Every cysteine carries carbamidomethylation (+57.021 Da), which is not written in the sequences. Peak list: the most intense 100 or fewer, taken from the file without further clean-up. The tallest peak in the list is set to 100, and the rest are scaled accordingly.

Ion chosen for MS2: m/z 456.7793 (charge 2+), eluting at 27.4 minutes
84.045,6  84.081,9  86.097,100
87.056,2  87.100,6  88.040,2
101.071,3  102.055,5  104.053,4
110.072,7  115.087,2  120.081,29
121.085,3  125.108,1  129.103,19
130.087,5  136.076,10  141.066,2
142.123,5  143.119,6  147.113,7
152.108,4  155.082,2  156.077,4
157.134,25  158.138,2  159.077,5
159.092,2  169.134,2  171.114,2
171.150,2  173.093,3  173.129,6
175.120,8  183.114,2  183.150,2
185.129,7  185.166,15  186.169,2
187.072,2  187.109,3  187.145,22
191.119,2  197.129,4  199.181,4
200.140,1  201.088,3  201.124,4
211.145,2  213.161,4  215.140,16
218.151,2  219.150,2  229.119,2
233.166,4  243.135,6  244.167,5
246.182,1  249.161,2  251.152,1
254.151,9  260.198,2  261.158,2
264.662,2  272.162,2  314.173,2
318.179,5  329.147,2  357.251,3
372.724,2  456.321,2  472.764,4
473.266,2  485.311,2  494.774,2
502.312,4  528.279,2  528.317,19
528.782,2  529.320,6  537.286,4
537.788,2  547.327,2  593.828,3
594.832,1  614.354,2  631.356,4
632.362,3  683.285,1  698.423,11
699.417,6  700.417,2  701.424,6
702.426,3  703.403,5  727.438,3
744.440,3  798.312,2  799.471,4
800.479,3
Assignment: LTGLPIGGGK - very high, 99%
Mods: none; Theoretical neutral mass: 911.5440 Da; Precursor error: +0.0 ppm; Backbone bonds with an ion: 7 of 9; Termini: one end was not made by the enzyme; Order not fixed by the main ion series: P5-I6
Peak annotations: 147.11 y_1 | 261.16 y_3 | 318.18 y_4 | 528.32 y_6 | 264.66 y_6(2+) | 698.42 y_8 | 799.47 y_9 | 215.14 b_2 | 272.16 b_3 | 129.10 y_1-H2O | 130.09 y_1-NH3 | 187.11 y_2-NH3 | 197.13 b_2-H2O | 254.15 b_3-H2O | 187.15 a_2 | 244.17 a_3 | 84.08 imm. K-NH3 | 86.10 imm. L/I | 87.10 imm. L/I isotope | 529.32 y_6 isotope | 800.48 y_9 isotope

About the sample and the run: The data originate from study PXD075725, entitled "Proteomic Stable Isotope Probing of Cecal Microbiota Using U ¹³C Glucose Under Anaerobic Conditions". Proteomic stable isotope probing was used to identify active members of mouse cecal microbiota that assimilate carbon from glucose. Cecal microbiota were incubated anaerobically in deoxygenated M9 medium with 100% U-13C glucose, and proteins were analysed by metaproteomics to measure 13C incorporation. Sample details: organism: mouse cecal microbiota; treatment: 100% U-13C glucose labelling; medium: deoxygenated M9 medium with 0.3 g/L sodium thioglycolate; setting: anaerobic incubation. For digestion, trypsin was used. Data were collected with HCD fragmentation on Orbitrap Fusion Lumos.